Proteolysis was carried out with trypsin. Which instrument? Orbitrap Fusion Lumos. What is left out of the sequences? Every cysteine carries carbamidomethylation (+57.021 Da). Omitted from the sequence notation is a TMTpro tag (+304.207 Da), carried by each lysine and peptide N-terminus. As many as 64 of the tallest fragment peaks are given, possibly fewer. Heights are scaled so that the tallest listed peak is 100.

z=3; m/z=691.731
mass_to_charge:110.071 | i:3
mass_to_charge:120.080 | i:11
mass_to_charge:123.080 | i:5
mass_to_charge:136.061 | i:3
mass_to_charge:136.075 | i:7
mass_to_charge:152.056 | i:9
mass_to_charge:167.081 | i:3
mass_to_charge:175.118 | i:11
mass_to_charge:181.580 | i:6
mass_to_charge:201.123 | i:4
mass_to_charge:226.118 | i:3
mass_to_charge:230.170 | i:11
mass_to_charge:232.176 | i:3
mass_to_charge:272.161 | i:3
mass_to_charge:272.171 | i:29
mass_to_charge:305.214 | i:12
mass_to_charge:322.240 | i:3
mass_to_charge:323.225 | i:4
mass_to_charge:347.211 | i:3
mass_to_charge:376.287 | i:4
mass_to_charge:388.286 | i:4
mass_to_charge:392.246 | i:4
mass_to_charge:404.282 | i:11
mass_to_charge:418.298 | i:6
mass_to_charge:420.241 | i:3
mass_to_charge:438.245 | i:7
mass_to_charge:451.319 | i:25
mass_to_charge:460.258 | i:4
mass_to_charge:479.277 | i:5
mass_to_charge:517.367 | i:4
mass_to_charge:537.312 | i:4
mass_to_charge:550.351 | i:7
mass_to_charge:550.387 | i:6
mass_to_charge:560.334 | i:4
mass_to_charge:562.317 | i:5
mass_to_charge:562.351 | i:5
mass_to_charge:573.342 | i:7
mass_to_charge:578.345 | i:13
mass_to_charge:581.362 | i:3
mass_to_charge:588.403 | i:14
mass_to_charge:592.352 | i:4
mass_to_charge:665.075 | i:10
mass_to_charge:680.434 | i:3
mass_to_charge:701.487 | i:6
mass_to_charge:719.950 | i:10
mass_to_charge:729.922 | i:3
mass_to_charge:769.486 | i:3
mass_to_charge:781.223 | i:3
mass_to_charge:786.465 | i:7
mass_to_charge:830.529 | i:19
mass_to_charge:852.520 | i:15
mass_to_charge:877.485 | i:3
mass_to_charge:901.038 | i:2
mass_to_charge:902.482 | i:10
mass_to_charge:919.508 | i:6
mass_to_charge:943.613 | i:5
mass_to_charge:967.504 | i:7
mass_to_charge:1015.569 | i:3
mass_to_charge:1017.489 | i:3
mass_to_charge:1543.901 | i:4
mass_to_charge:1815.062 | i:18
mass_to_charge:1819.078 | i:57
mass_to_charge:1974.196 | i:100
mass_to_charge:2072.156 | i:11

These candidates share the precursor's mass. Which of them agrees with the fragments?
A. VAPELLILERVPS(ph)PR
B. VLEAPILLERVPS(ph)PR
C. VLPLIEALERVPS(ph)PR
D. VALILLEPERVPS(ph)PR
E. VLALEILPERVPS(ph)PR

Which one? E, VLALEILPERVPS(ph)PR.

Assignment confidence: firm
Ion assignments:
- y1+, 175.118
- y2+, 272.171
- cleaved tag, 305.214
- y6-H3PO4++, 347.211
- a1+, 376.287
- b1+, 404.282
- y4-H3PO4+, 438.245
- y8-H3PO4++, 460.258
- b2+, 517.367
- y5-H3PO4+, 537.312
- y10-H3PO4++, 573.342
- b3+, 588.403
- b4+, 701.487
- b10++, 719.950
- y13-H3PO4++, 729.922
- b11++, 769.486
- y14-H3PO4++, 786.465
- b5+, 830.529
- b13-H3PO4++, 852.520
- y8-H3PO4+, 919.508
- b6+, 943.613
- y8+, 1017.489